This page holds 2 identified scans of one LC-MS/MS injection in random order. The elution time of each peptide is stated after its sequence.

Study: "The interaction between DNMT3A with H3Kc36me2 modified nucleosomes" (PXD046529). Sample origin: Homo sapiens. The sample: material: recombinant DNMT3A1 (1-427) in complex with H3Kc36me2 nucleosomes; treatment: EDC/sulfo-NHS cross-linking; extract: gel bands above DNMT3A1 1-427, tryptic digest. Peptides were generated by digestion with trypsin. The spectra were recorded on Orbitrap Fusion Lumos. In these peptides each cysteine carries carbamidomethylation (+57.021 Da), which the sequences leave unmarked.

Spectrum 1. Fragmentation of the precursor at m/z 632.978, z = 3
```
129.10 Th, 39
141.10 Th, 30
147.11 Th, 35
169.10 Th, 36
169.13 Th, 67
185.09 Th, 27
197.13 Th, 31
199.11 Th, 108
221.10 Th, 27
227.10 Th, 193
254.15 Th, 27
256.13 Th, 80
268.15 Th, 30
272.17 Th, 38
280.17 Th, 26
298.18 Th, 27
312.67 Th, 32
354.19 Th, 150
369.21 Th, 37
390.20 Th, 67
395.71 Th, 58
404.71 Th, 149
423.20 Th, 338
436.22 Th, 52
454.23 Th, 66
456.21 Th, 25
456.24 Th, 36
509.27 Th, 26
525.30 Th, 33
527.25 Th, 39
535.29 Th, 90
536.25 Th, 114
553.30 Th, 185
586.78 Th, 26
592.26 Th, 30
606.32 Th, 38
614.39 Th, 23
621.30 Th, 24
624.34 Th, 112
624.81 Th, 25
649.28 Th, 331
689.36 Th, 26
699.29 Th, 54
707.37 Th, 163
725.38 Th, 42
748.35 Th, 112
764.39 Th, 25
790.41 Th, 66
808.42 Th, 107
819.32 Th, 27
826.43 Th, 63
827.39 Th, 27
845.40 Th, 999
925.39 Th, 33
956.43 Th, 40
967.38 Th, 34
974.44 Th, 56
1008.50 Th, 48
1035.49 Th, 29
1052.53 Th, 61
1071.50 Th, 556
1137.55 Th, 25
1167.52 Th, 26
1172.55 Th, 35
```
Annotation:
mz,ion
147.11,y1
390.20,y4
592.26,y6
649.28,y7
748.35,y8
845.40,y9
423.20,y9²⁺
974.44,y10
1071.50,y11
536.25,y11²⁺
1172.55,y12
586.78,y12²⁺
169.10,b2
256.13,b3
454.23,b5
553.30,b6
624.34,b7
725.38,b8
826.43,b9
1052.53,b11
129.10,y1-H2O
827.39,y9-H2O
956.43,y10-H2O
527.25,y11-H2O²⁺
436.22,b5-H2O
535.29,b6-H2O
606.32,b7-H2O
707.37,b8-H2O
808.42,b9-H2O
141.10,a2
525.30,a6
169.13,int(PV-CO)
185.09,int(SP)
197.13,int(PV)
199.11,int(PT)
227.10,int(PE)
254.15,int(PVG)
280.17,int(PTV-H2O)
298.18,int(PTV)
369.21,int(PTVA)
456.21,int(PVGSD)
Candidate: PASPTVATTPEPVGSDAGDK, 99%
RT: 61.2 min

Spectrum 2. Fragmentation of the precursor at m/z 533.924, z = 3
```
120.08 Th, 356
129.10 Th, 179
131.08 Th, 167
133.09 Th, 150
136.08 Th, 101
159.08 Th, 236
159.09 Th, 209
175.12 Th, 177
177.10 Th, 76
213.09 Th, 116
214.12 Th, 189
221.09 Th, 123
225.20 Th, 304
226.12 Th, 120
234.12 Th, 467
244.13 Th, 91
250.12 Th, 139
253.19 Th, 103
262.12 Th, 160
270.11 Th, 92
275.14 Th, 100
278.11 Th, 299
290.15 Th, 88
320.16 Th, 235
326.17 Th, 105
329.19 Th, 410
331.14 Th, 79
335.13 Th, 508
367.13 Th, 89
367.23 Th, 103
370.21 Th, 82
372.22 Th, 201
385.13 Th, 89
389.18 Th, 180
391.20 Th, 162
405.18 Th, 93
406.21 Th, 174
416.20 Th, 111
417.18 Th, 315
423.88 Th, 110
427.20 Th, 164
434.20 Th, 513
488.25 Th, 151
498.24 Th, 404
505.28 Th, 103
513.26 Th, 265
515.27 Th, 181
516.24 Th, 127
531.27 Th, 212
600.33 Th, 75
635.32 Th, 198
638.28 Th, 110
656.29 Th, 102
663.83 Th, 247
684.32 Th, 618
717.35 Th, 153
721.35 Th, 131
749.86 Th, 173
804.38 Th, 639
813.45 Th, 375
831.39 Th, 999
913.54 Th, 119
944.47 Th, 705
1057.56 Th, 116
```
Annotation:
mz,ion
175.12,y1
290.15,y2
427.20,y3
498.24,y4
684.32,y5
831.39,y6
416.20,y6²⁺
944.47,y7
1057.56,y8
635.32,y10²⁺
663.83,y11²⁺
721.35,y12²⁺
749.86,y13²⁺
159.08,b2
656.29,b7
638.28,b7-H2O
131.08,a2
270.11,int(DGP)
326.17,int(PDI)
385.13,int(DGPD)
120.08,imm(F)
159.09,imm(W)
Candidate: TGDGPDIIFWAHDR, 99%
RT: 91.5 min